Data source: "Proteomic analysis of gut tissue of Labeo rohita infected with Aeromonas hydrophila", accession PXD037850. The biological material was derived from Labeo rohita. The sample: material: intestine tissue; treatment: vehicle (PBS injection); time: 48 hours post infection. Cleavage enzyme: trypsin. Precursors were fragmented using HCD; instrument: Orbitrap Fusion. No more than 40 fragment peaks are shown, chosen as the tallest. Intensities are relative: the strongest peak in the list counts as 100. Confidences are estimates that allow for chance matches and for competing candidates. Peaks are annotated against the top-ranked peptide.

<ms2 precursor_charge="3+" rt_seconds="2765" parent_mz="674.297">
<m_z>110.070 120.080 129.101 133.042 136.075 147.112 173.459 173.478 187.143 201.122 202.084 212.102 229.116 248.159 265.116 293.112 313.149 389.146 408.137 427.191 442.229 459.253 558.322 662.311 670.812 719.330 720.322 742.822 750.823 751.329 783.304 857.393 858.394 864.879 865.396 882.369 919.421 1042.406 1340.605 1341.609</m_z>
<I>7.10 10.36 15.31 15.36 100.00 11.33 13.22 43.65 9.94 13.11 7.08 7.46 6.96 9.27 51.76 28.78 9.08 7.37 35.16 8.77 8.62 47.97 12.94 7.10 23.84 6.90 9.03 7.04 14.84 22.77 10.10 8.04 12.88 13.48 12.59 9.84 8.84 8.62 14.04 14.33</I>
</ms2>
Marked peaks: {"immonium H": 110.070, "y1-H2O": 129.101, "immonium C(cam)": 133.042, "immonium Y": 136.075, "y1": 147.112, "internal-DI-CO": 201.122, "internal-PN": 212.102, "internal-DI": 229.116, "y2": 248.159, "a2": 265.116, "b2": 293.112, "internal-PNT": 313.149, "internal-DIC(+57.02)": 389.146, "b3": 408.137, "y4-NH3": 442.229, "y4": 459.253, "y5": 558.322, "y12²⁺": 670.812, "y13²⁺": 750.823, "y13²⁺ 13C": 751.329, "y15²⁺": 864.879, "y12": 1340.605, "y12 13C": 1341.609}
Best candidate: YEDIC(+57.02)PSTHNMDVPNTK
Match probability: 99%
Modified residues: carbamidomethylation on C5
Calculated monoisotopic mass: 2019.8666 Da
Intensity explained: 72%
Bonds covered: 8 of 16
Protein: non-specific serine/threonine protein kinase (ROHU_027119, A0A498MIC8)
Taxon: Labeo rohita
Measured neutral mass: 2019.869 Da
Order taken from the database: Y1-E2, P6-D12, P14-N15